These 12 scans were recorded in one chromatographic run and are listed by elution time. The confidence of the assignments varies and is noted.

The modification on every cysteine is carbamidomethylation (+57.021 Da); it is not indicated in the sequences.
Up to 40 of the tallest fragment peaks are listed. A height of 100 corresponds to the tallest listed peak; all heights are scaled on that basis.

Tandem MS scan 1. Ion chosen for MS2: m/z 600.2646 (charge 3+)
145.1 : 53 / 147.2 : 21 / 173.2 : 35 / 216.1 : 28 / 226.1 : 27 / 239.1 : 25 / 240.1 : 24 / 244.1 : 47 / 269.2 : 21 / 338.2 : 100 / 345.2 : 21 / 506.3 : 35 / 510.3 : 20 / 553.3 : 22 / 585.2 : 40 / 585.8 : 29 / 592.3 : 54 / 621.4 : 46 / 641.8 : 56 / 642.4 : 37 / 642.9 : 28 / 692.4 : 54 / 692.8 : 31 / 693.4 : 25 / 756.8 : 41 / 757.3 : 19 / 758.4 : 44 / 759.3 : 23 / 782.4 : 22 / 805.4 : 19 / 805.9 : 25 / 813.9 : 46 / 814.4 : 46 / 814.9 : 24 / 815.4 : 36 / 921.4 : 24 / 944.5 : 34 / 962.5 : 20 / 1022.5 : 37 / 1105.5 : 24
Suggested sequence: ATNETLM[+15.9949]TYHDACQK [very strong, 99%]
Source protein: Uncharacterized protein (Nmar_1590, A9A608); Protein positions: 65-79
Fragment ions:
145.1 : 53 "a2" / 147.2 : 21 "y1" / 173.2 : 35 "b2" / 216.1 : 28 "unassigned" / 226.1 : 27 "unassigned" / 239.1 : 25 "unassigned" / 240.1 : 24 "unassigned" / 244.1 : 47 "unassigned" / 269.2 : 21 "b3-H2O" / 338.2 : 100 "unassigned" / 345.2 : 21 "unassigned" / 506.3 : 35 "y4" / 510.3 : 20 "unassigned" / 553.3 : 22 "unassigned" / 585.2 : 40 "y9++" / 585.8 : 29 "unassigned" / 592.3 : 54 "unassigned" / 621.4 : 46 "y5" / 641.8 : 56 "y10++" / 642.4 : 37 "unassigned" / 642.9 : 28 "unassigned" / 692.4 : 54 "y11++" / 692.8 : 31 "unassigned" / 693.4 : 25 "unassigned" / 756.8 : 41 "y12++" / 757.3 : 19 "unassigned" / 758.4 : 44 "y6" / 759.3 : 23 "y6 isotope" / 782.4 : 22 "unassigned" / 805.4 : 19 "unassigned" / 805.9 : 25 "unassigned" / 813.9 : 46 "y13++" / 814.4 : 46 "unassigned" / 814.9 : 24 "unassigned" / 815.4 : 36 "unassigned" / 921.4 : 24 "y7" / 944.5 : 34 "unassigned" / 962.5 : 20 "unassigned" / 1022.5 : 37 "y8" / 1105.5 : 24 "unassigned"

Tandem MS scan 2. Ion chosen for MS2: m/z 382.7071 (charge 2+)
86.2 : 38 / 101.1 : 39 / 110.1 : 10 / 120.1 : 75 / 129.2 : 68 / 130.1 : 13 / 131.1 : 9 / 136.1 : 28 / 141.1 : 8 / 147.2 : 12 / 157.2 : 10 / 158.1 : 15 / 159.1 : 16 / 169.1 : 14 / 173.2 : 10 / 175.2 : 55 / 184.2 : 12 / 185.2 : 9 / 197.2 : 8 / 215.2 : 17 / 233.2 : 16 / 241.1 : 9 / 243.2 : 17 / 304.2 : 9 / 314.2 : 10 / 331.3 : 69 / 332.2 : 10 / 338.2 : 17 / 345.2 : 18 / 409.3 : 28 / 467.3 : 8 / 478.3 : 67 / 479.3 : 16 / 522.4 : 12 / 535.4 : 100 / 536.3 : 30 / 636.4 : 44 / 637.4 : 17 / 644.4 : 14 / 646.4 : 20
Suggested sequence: GATGFGVR [very strong, 99%]
Source protein: Probable cytosol aminopeptidase (pepA, A9A408); Protein positions: 472-479
Fragment ions:
86.2 : 38 "unassigned" / 101.1 : 39 "a2" / 110.1 : 10 "unassigned" / 120.1 : 75 "imm(F)" / 129.2 : 68 "b2" / 130.1 : 13 "unassigned" / 131.1 : 9 "unassigned" / 136.1 : 28 "unassigned" / 141.1 : 8 "unassigned" / 147.2 : 12 "unassigned" / 157.2 : 10 "y1-H2O" / 158.1 : 15 "y1-NH3" / 159.1 : 16 "unassigned" / 169.1 : 14 "unassigned" / 173.2 : 10 "unassigned" / 175.2 : 55 "y1" / 184.2 : 12 "unassigned" / 185.2 : 9 "unassigned" / 197.2 : 8 "unassigned" / 215.2 : 17 "unassigned" / 233.2 : 16 "unassigned" / 241.1 : 9 "unassigned" / 243.2 : 17 "unassigned" / 304.2 : 9 "unassigned" / 314.2 : 10 "y3-NH3" / 331.3 : 69 "y3" / 332.2 : 10 "unassigned" / 338.2 : 17 "unassigned" / 345.2 : 18 "unassigned" / 409.3 : 28 "unassigned" / 467.3 : 8 "unassigned" / 478.3 : 67 "y4" / 479.3 : 16 "y4 isotope" / 522.4 : 12 "unassigned" / 535.4 : 100 "y5" / 536.3 : 30 "y5 isotope" / 636.4 : 44 "y6" / 637.4 : 17 "y6 isotope" / 644.4 : 14 "unassigned" / 646.4 : 20 "unassigned"

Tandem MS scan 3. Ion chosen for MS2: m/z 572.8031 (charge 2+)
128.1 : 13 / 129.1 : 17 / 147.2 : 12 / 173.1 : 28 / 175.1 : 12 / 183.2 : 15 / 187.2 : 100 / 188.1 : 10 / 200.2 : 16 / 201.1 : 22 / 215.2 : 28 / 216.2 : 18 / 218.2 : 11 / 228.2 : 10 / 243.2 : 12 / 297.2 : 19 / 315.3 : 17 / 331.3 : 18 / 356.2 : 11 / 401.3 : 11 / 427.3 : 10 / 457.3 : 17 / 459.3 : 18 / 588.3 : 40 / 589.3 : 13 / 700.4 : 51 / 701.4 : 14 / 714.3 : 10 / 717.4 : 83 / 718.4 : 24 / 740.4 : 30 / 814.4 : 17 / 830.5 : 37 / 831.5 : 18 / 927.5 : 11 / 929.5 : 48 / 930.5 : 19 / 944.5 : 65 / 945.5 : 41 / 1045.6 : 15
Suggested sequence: SLENLDAGGLR [weak, 50%]; or SELNLDAGGLR [very weak, 20%]
Fragment ions for the leading candidate:
128.1 : 13 "unassigned" / 129.1 : 17 "unassigned" / 147.2 : 12 "unassigned" / 173.1 : 28 "a2" / 175.1 : 12 "y1" / 183.2 : 15 "b2-H2O" / 187.2 : 100 "unassigned" / 188.1 : 10 "unassigned" / 200.2 : 16 "unassigned" / 201.1 : 22 "b2" / 215.2 : 28 "unassigned" / 216.2 : 18 "unassigned" / 218.2 : 11 "unassigned" / 228.2 : 10 "unassigned" / 243.2 : 12 "unassigned" / 297.2 : 19 "unassigned" / 315.3 : 17 "unassigned" / 331.3 : 18 "unassigned" / 356.2 : 11 "unassigned" / 401.3 : 11 "unassigned" / 427.3 : 10 "b4-NH3" / 457.3 : 17 "unassigned" / 459.3 : 18 "unassigned" / 588.3 : 40 "y6" / 589.3 : 13 "y6 isotope" / 700.4 : 51 "unassigned" / 701.4 : 14 "unassigned" / 714.3 : 10 "unassigned" / 717.4 : 83 "unassigned" / 718.4 : 24 "unassigned" / 740.4 : 30 "unassigned" / 814.4 : 17 "unassigned" / 830.5 : 37 "unassigned" / 831.5 : 18 "unassigned" / 927.5 : 11 "y9-NH3" / 929.5 : 48 "unassigned" / 930.5 : 19 "unassigned" / 944.5 : 65 "y9" / 945.5 : 41 "y9 isotope" / 1045.6 : 15 "unassigned"

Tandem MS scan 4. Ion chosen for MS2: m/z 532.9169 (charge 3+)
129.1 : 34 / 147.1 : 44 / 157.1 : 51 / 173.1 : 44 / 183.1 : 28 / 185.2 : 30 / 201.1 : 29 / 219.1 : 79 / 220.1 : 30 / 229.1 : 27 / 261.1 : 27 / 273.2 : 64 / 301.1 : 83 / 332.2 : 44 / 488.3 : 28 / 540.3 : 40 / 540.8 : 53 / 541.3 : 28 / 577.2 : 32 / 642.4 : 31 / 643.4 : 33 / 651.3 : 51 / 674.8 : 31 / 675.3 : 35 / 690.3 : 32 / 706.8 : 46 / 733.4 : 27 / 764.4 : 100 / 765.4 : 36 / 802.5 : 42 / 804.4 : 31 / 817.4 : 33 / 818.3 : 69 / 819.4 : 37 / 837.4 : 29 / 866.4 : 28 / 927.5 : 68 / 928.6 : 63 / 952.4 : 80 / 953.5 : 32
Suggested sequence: ALAM[+15.9949]DFDKEEQQR [strong, 90%]
Source protein: Elongation factor 2 (fusA, A9A4F5); Protein positions: 55-67
Fragment ions:
129.1 : 34 "unassigned" / 147.1 : 44 "unassigned" / 157.1 : 51 "a2 or y1-H2O" / 173.1 : 44 "unassigned" / 183.1 : 28 "unassigned" / 185.2 : 30 "b2" / 201.1 : 29 "unassigned" / 219.1 : 79 "unassigned" / 220.1 : 30 "unassigned" / 229.1 : 27 "unassigned" / 261.1 : 27 "unassigned" / 273.2 : 64 "unassigned" / 301.1 : 83 "unassigned" / 332.2 : 44 "unassigned" / 488.3 : 28 "unassigned" / 540.3 : 40 "y8++" / 540.8 : 53 "unassigned" / 541.3 : 28 "unassigned" / 577.2 : 32 "unassigned" / 642.4 : 31 "unassigned" / 643.4 : 33 "unassigned" / 651.3 : 51 "unassigned" / 674.8 : 31 "unassigned" / 675.3 : 35 "unassigned" / 690.3 : 32 "unassigned" / 706.8 : 46 "y11++" / 733.4 : 27 "unassigned" / 764.4 : 100 "unassigned" / 765.4 : 36 "unassigned" / 802.5 : 42 "unassigned" / 804.4 : 31 "unassigned" / 817.4 : 33 "y6" / 818.3 : 69 "unassigned" / 819.4 : 37 "unassigned" / 837.4 : 29 "unassigned" / 866.4 : 28 "unassigned" / 927.5 : 68 "unassigned" / 928.6 : 63 "unassigned" / 952.4 : 80 "unassigned" / 953.5 : 32 "unassigned"

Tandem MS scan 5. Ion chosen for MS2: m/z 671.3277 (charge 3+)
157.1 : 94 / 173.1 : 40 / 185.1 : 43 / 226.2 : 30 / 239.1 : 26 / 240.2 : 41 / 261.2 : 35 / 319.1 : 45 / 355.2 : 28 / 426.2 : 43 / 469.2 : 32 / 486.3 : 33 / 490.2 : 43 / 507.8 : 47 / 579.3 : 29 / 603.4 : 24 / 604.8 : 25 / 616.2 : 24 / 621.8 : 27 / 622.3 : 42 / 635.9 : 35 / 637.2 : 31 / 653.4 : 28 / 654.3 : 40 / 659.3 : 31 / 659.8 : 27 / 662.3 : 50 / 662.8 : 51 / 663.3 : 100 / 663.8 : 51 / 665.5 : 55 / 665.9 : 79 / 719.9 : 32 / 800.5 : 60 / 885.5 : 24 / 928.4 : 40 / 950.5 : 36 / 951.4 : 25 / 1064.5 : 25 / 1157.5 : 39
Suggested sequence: QKDAMLPVDYHNNPQNK [strong, 90%]
Source protein: Threonine synthase (Nmar_0833, A9A5L8); Protein positions: 422-438
Fragment ions:
157.1 : 94 "unassigned" / 173.1 : 40 "unassigned" / 185.1 : 43 "unassigned" / 226.2 : 30 "unassigned" / 239.1 : 26 "b2-H2O" / 240.2 : 41 "unassigned" / 261.2 : 35 "y2" / 319.1 : 45 "unassigned" / 355.2 : 28 "b3-NH3" / 426.2 : 43 "y7++ or b4-NH3" / 469.2 : 32 "unassigned" / 486.3 : 33 "y4" / 490.2 : 43 "unassigned" / 507.8 : 47 "y8++" / 579.3 : 29 "unassigned" / 603.4 : 24 "unassigned" / 604.8 : 25 "unassigned" / 616.2 : 24 "unassigned" / 621.8 : 27 "unassigned" / 622.3 : 42 "unassigned" / 635.9 : 35 "unassigned" / 637.2 : 31 "unassigned" / 653.4 : 28 "unassigned" / 654.3 : 40 "unassigned" / 659.3 : 31 "unassigned" / 659.8 : 27 "unassigned" / 662.3 : 50 "unassigned" / 662.8 : 51 "unassigned" / 663.3 : 100 "y11++" / 663.8 : 51 "unassigned" / 665.5 : 55 "prec-H2O+++" / 665.9 : 79 "unassigned" / 719.9 : 32 "y12++" / 800.5 : 60 "unassigned" / 885.5 : 24 "unassigned" / 928.4 : 40 "unassigned" / 950.5 : 36 "unassigned" / 951.4 : 25 "unassigned" / 1064.5 : 25 "unassigned" / 1157.5 : 39 "unassigned"

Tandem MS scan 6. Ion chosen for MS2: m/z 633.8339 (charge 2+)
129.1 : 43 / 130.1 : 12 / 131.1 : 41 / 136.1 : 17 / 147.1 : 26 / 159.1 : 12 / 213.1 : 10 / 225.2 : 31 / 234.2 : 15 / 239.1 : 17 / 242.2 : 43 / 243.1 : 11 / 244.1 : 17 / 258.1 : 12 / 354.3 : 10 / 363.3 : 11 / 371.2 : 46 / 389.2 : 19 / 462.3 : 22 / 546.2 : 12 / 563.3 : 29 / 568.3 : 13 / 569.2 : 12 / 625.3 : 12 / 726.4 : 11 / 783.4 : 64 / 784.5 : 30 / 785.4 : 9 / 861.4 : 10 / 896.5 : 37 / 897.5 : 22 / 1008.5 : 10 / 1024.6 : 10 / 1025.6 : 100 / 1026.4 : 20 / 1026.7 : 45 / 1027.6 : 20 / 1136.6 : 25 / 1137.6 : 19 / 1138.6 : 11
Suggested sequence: IQELGYTVESK [very strong, 99%]
Source protein: Biotin--acetyl-CoA-carboxylase ligase (Nmar_0984, A9A3E8); Protein positions: 49-59
Fragment ions:
129.1 : 43 "y1-H2O" / 130.1 : 12 "unassigned" / 131.1 : 41 "unassigned" / 136.1 : 17 "imm(Y)" / 147.1 : 26 "y1" / 159.1 : 12 "unassigned" / 213.1 : 10 "unassigned" / 225.2 : 31 "b2-NH3" / 234.2 : 15 "y2" / 239.1 : 17 "unassigned" / 242.2 : 43 "b2" / 243.1 : 11 "unassigned" / 244.1 : 17 "unassigned" / 258.1 : 12 "unassigned" / 354.3 : 10 "b3-NH3" / 363.3 : 11 "y3" / 371.2 : 46 "b3" / 389.2 : 19 "unassigned" / 462.3 : 22 "y4" / 546.2 : 12 "unassigned" / 563.3 : 29 "y5" / 568.3 : 13 "y10-H2O++" / 569.2 : 12 "unassigned" / 625.3 : 12 "unassigned" / 726.4 : 11 "y6" / 783.4 : 64 "y7" / 784.5 : 30 "y7 isotope" / 785.4 : 9 "unassigned" / 861.4 : 10 "unassigned" / 896.5 : 37 "y8" / 897.5 : 22 "y8 isotope" / 1008.5 : 10 "y9-NH3" / 1024.6 : 10 "unassigned" / 1025.6 : 100 "y9" / 1026.4 : 20 "unassigned" / 1026.7 : 45 "unassigned" / 1027.6 : 20 "unassigned" / 1136.6 : 25 "y10-NH3" / 1137.6 : 19 "y10-NH3 isotope" / 1138.6 : 11 "unassigned"

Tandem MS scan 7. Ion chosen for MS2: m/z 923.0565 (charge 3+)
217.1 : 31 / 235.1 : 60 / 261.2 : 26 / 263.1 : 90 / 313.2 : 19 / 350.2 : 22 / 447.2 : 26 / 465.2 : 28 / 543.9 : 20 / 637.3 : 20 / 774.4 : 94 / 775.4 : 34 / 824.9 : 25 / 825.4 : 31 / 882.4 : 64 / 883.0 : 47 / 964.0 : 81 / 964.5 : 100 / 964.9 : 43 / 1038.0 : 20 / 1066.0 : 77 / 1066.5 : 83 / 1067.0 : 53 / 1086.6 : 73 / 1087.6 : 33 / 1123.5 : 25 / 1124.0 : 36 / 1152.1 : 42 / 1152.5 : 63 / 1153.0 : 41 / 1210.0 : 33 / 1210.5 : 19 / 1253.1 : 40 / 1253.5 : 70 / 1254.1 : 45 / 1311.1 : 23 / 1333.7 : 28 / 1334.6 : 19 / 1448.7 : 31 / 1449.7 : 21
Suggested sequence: FDSDGDGFYDSIDSCPSKPETWNK [very strong, 99%]
Source protein: Thrombospondin type 3 repeat (Nmar_1526, A9A4W8); Protein positions: 647-670
Fragment ions:
217.1 : 31 "unassigned" / 235.1 : 60 "a2" / 261.2 : 26 "y2" / 263.1 : 90 "b2" / 313.2 : 19 "unassigned" / 350.2 : 22 "b3" / 447.2 : 26 "y3" / 465.2 : 28 "b4" / 543.9 : 20 "y9++" / 637.3 : 20 "b6" / 774.4 : 94 "y6" / 775.4 : 34 "y6 isotope" / 824.9 : 25 "y14++" / 825.4 : 31 "unassigned" / 882.4 : 64 "y15++" / 883.0 : 47 "unassigned" / 964.0 : 81 "y16++" / 964.5 : 100 "unassigned" / 964.9 : 43 "unassigned" / 1038.0 : 20 "unassigned" / 1066.0 : 77 "y18++" / 1066.5 : 83 "unassigned" / 1067.0 : 53 "unassigned" / 1086.6 : 73 "y9" / 1087.6 : 33 "y9 isotope" / 1123.5 : 25 "y19++" / 1124.0 : 36 "unassigned" / 1152.1 : 42 "y20++" / 1152.5 : 63 "unassigned" / 1153.0 : 41 "unassigned" / 1210.0 : 33 "y21++" / 1210.5 : 19 "unassigned" / 1253.1 : 40 "y22++" / 1253.5 : 70 "unassigned" / 1254.1 : 45 "b22++" / 1311.1 : 23 "unassigned" / 1333.7 : 28 "y11" / 1334.6 : 19 "y11 isotope" / 1448.7 : 31 "y12" / 1449.7 : 21 "y12 isotope"

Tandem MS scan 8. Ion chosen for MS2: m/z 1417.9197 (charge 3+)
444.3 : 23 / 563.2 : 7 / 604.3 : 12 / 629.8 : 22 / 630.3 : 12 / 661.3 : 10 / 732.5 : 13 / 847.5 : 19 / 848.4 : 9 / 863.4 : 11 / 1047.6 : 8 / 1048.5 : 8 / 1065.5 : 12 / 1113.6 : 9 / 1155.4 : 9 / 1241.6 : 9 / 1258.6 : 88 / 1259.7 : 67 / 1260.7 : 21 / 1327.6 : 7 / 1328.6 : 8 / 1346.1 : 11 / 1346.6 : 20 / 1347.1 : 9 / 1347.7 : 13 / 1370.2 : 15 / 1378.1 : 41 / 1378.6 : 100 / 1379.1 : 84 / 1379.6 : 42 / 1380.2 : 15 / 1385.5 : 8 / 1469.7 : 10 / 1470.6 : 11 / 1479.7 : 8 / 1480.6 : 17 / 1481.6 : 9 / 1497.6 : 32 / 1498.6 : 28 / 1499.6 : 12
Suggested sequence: YNGFQDDDGCPDIPPYTSDSDSDM[+15.9949]DGIPNSIDQCPTVK [weak, 60%]
Fragment ions:
444.3 : 23 "y4" / 563.2 : 7 "unassigned" / 604.3 : 12 "y5" / 629.8 : 22 "y11++" / 630.3 : 12 "unassigned" / 661.3 : 10 "unassigned" / 732.5 : 13 "y6" / 847.5 : 19 "y7" / 848.4 : 9 "y7 isotope" / 863.4 : 11 "unassigned" / 1047.6 : 8 "y9" / 1048.5 : 8 "unassigned" / 1065.5 : 12 "unassigned" / 1113.6 : 9 "unassigned" / 1155.4 : 9 "b10-NH3" / 1241.6 : 9 "y11-NH3" / 1258.6 : 88 "y11" / 1259.7 : 67 "y11 isotope" / 1260.7 : 21 "unassigned" / 1327.6 : 7 "unassigned" / 1328.6 : 8 "unassigned" / 1346.1 : 11 "b24-H2O++" / 1346.6 : 20 "unassigned" / 1347.1 : 9 "unassigned" / 1347.7 : 13 "unassigned" / 1370.2 : 15 "unassigned" / 1378.1 : 41 "y25++" / 1378.6 : 100 "unassigned" / 1379.1 : 84 "unassigned" / 1379.6 : 42 "unassigned" / 1380.2 : 15 "unassigned" / 1385.5 : 8 "unassigned" / 1469.7 : 10 "unassigned" / 1470.6 : 11 "unassigned" / 1479.7 : 8 "unassigned" / 1480.6 : 17 "b13-NH3" / 1481.6 : 9 "b13-NH3 isotope" / 1497.6 : 32 "b13 or b27++" / 1498.6 : 28 "unassigned" / 1499.6 : 12 "unassigned"

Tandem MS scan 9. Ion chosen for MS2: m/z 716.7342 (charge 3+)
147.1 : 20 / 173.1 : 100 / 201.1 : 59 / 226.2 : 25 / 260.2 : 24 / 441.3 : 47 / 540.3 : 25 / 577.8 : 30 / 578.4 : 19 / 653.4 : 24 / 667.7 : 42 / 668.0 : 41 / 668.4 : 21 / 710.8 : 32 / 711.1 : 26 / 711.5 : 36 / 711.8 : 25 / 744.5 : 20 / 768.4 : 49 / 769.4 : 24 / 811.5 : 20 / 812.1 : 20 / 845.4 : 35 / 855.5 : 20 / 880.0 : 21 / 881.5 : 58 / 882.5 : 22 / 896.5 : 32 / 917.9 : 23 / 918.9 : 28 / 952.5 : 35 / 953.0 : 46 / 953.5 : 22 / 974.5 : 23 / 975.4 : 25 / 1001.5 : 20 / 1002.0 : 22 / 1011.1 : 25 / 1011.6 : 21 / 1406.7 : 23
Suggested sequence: KPTISPLSEAGWHGVNTIIK [strong, 90%]
Source protein: ATP phosphoribosyltransferase (Nmar_1559, A9A5X7); Protein positions: 268-287
Fragment ions:
147.1 : 20 "y1" / 173.1 : 100 "unassigned" / 201.1 : 59 "unassigned" / 226.2 : 25 "b2" / 260.2 : 24 "y2" / 441.3 : 47 "y8++" / 540.3 : 25 "unassigned" / 577.8 : 30 "unassigned" / 578.4 : 19 "unassigned" / 653.4 : 24 "unassigned" / 667.7 : 42 "unassigned" / 668.0 : 41 "unassigned" / 668.4 : 21 "unassigned" / 710.8 : 32 "prec-H2O+++" / 711.1 : 26 "unassigned" / 711.5 : 36 "unassigned" / 711.8 : 25 "unassigned" / 744.5 : 20 "y7" / 768.4 : 49 "unassigned" / 769.4 : 24 "unassigned" / 811.5 : 20 "y15++" / 812.1 : 20 "unassigned" / 845.4 : 35 "unassigned" / 855.5 : 20 "unassigned" / 880.0 : 21 "unassigned" / 881.5 : 58 "y8" / 882.5 : 22 "y8 isotope" / 896.5 : 32 "unassigned" / 917.9 : 23 "unassigned" / 918.9 : 28 "unassigned" / 952.5 : 35 "unassigned" / 953.0 : 46 "y18-H2O++" / 953.5 : 22 "unassigned" / 974.5 : 23 "unassigned" / 975.4 : 25 "unassigned" / 1001.5 : 20 "b19++ or y19-H2O++" / 1002.0 : 22 "unassigned" / 1011.1 : 25 "unassigned" / 1011.6 : 21 "unassigned" / 1406.7 : 23 "unassigned"

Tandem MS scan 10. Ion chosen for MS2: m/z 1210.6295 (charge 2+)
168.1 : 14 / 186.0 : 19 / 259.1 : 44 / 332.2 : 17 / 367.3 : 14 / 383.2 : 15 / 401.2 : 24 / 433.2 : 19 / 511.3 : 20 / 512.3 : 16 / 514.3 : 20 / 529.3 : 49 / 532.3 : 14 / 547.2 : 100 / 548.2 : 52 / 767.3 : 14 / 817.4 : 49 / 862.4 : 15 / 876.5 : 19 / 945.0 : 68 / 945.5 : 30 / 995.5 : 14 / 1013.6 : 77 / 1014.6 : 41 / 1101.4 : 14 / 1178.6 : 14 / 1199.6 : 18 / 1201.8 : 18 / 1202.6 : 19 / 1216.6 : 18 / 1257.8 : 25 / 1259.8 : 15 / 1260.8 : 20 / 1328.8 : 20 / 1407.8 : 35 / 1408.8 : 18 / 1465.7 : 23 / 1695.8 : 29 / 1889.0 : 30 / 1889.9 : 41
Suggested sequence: LAFTVPNLVHESVPVGPDDTANK [strong, 90%]
Source protein: Serine--tRNA ligase (serS, A9A4V3); Protein positions: 99-121
Fragment ions:
168.1 : 14 "b2-NH3" / 186.0 : 19 "unassigned" / 259.1 : 44 "unassigned" / 332.2 : 17 "y3 or b3" / 367.3 : 14 "unassigned" / 383.2 : 15 "unassigned" / 401.2 : 24 "unassigned" / 433.2 : 19 "y4 or b4" / 511.3 : 20 "unassigned" / 512.3 : 16 "unassigned" / 514.3 : 20 "b5-H2O" / 529.3 : 49 "unassigned" / 532.3 : 14 "b5" / 547.2 : 100 "unassigned" / 548.2 : 52 "unassigned" / 767.3 : 14 "unassigned" / 817.4 : 49 "y8" / 862.4 : 15 "unassigned" / 876.5 : 19 "unassigned" / 945.0 : 68 "y18++" / 945.5 : 30 "unassigned" / 995.5 : 14 "y10-H2O" / 1013.6 : 77 "y10" / 1014.6 : 41 "y10 isotope" / 1101.4 : 14 "unassigned" / 1178.6 : 14 "unassigned" / 1199.6 : 18 "y12" / 1201.8 : 18 "prec-H2O++" / 1202.6 : 19 "prec-NH3++" / 1216.6 : 18 "unassigned" / 1257.8 : 25 "unassigned" / 1259.8 : 15 "unassigned" / 1260.8 : 20 "unassigned" / 1328.8 : 20 "y13" / 1407.8 : 35 "b13" / 1408.8 : 18 "b13 isotope" / 1465.7 : 23 "y14" / 1695.8 : 29 "unassigned" / 1889.0 : 30 "y18" / 1889.9 : 41 "y18 isotope"

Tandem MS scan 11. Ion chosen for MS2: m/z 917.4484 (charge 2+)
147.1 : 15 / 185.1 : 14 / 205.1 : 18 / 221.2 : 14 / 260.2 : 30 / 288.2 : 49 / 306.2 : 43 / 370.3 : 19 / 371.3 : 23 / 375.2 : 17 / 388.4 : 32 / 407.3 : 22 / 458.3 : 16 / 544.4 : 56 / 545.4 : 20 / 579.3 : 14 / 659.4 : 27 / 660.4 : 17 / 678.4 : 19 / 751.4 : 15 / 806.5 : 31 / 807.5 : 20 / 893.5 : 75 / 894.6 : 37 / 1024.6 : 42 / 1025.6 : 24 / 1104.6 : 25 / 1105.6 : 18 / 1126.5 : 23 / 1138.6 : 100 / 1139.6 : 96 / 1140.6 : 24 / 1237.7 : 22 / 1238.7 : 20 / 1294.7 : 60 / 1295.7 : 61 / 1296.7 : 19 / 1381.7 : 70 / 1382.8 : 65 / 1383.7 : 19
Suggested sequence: FGTFSGVNMSFDGVQIK [very strong, 99%]
Source protein: Trans-sialidase (Nmar_0559, A9A242); Protein positions: 203-219
Fragment ions:
147.1 : 15 "y1" / 185.1 : 14 "unassigned" / 205.1 : 18 "b2" / 221.2 : 14 "unassigned" / 260.2 : 30 "y2" / 288.2 : 49 "b3-H2O" / 306.2 : 43 "b3" / 370.3 : 19 "y3-H2O" / 371.3 : 23 "y3-NH3" / 375.2 : 17 "unassigned" / 388.4 : 32 "y3" / 407.3 : 22 "unassigned" / 458.3 : 16 "unassigned" / 544.4 : 56 "y5" / 545.4 : 20 "y5 isotope" / 579.3 : 14 "b6-H2O" / 659.4 : 27 "y6" / 660.4 : 17 "unassigned" / 678.4 : 19 "b7-H2O" / 751.4 : 15 "unassigned" / 806.5 : 31 "y7" / 807.5 : 20 "y7 isotope" / 893.5 : 75 "y8" / 894.6 : 37 "y8 isotope" / 1024.6 : 42 "y9" / 1025.6 : 24 "y9 isotope" / 1104.6 : 25 "unassigned" / 1105.6 : 18 "unassigned" / 1126.5 : 23 "unassigned" / 1138.6 : 100 "y10" / 1139.6 : 96 "unassigned" / 1140.6 : 24 "unassigned" / 1237.7 : 22 "y11" / 1238.7 : 20 "y11 isotope" / 1294.7 : 60 "y12" / 1295.7 : 61 "y12 isotope" / 1296.7 : 19 "unassigned" / 1381.7 : 70 "y13" / 1382.8 : 65 "y13 isotope" / 1383.7 : 19 "unassigned"

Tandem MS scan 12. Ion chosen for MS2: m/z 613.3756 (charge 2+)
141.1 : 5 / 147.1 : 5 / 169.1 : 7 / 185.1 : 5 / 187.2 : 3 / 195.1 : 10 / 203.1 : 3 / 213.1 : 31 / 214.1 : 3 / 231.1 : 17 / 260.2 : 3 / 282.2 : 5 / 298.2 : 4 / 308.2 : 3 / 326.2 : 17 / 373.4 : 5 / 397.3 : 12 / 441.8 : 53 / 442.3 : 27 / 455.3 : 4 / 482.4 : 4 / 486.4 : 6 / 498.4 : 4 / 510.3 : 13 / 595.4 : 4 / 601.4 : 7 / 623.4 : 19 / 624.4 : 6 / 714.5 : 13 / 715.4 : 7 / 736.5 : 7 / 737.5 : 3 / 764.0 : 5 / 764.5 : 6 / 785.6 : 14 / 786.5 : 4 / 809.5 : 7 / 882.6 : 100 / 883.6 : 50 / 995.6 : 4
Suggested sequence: ETIPAIDILIK [very strong, 99%]
Source protein: Fumarate lyase (Nmar_1260, A9A1H7); Protein positions: 157-167
Fragment ions:
141.1 : 5 "unassigned" / 147.1 : 5 "y1" / 169.1 : 7 "unassigned" / 185.1 : 5 "unassigned" / 187.2 : 3 "unassigned" / 195.1 : 10 "unassigned" / 203.1 : 3 "a2" / 213.1 : 31 "b2-H2O" / 214.1 : 3 "unassigned" / 231.1 : 17 "b2" / 260.2 : 3 "y2" / 282.2 : 5 "unassigned" / 298.2 : 4 "unassigned" / 308.2 : 3 "unassigned" / 326.2 : 17 "b3-H2O" / 373.4 : 5 "y3" / 397.3 : 12 "unassigned" / 441.8 : 53 "y8++" / 442.3 : 27 "unassigned" / 455.3 : 4 "unassigned" / 482.4 : 4 "unassigned" / 486.4 : 6 "y4" / 498.4 : 4 "y9++" / 510.3 : 13 "unassigned" / 595.4 : 4 "unassigned" / 601.4 : 7 "y5" / 623.4 : 19 "unassigned" / 624.4 : 6 "unassigned" / 714.5 : 13 "y6" / 715.4 : 7 "y6 isotope" / 736.5 : 7 "unassigned" / 737.5 : 3 "unassigned" / 764.0 : 5 "unassigned" / 764.5 : 6 "unassigned" / 785.6 : 14 "y7" / 786.5 : 4 "y7 isotope" / 809.5 : 7 "unassigned" / 882.6 : 100 "y8" / 883.6 : 50 "y8 isotope" / 995.6 : 4 "y9"

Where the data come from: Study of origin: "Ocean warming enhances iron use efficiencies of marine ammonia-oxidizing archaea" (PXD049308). Species: Nitrosopumilus maritimus SCM1. Sample details: strain: SCM1; material: whole cells; medium: trace metal clean medium with 1 mM ammonia. Digestion was done with trypsin. Measured on Orbitrap Fusion. Expect fragment mass errors of up to 0.5 m/z.